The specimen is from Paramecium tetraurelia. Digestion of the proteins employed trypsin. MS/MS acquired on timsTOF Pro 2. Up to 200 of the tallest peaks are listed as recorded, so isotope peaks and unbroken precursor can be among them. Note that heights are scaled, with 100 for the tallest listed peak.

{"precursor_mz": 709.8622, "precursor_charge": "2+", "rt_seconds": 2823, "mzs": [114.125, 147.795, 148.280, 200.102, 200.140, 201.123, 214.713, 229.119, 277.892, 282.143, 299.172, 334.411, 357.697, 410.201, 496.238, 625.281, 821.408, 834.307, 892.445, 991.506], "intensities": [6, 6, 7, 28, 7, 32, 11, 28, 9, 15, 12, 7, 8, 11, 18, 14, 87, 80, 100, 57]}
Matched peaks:
* 496.24 = y4
* 625.28 = y5 +E
* 821.41 = y7 +PV
* 892.45 = y8 +A
* 991.51 = y9 +V
* 229.12 = b2 +EV
* 282.14 = b3-H2O
* 410.20 = b4-H2O
* 201.12 = a2
* 200.10 = AQ internal
* 299.17 = VAQ internal
Peptide: EVAQVAPVEFSDK
Probability: 99%
PTMs: none; Explained intensity: 74%; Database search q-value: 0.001; Order not fixed by the main ion series: E1-V2, A3-Q4, P7-V8, F10-K13